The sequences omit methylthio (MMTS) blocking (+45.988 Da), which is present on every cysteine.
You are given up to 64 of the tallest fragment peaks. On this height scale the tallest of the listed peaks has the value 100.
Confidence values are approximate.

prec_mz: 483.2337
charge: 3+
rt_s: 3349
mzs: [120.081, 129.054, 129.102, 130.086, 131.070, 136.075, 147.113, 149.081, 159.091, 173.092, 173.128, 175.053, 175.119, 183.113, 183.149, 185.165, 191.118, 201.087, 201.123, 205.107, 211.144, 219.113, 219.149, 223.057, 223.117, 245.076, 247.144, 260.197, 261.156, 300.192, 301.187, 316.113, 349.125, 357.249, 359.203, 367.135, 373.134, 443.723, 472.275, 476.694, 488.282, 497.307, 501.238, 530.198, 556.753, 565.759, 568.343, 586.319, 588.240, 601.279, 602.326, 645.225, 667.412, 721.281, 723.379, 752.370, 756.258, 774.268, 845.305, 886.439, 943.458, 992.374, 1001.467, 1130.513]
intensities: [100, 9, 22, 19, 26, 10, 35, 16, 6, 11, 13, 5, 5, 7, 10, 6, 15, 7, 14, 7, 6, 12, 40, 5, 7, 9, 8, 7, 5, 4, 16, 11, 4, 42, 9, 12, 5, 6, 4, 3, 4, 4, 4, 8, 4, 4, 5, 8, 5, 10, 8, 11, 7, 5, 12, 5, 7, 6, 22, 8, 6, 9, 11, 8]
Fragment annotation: {"147.113": "y_1 +K", "260.197": "y_2 +L", "357.249": "y_3 +P", "472.275": "y_4 +D", "586.319": "y_5 +N", "723.379": "y_6 +H", "886.439": "y_7 +Y", "443.723": "y_7++", "1001.467": "y_8 +D", "501.238": "y_8++", "1130.513": "y_9 +E", "565.759": "y_9++", "601.279": "y_10++ +A", "247.144": "b_2 +VF", "129.102": "y_1-H2O", "130.086": "y_1-NH3", "556.753": "y_9-H2O++", "219.149": "a_2", "173.092": "internal-AE-CO", "183.149": "internal-PL-CO", "191.118": "internal-FA-CO", "201.087": "internal-AE", "211.144": "internal-PL", "219.113": "internal-FA", "245.076": "internal-ED", "316.113": "internal-AED", "367.135": "internal-HND", "530.198": "internal-DYHN", "120.081": "imm F", "136.075": "imm Y"}
Best hit: VFAEDYHNDPLK
Conf.: 99%
Modified residues: none
Backbone bonds with an ion: 10 of 11

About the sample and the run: Organism(s): Marchantia polymorpha. The digest was prepared with trypsin. Fragmentation: HCD; instrument: Orbitrap Exploris 480.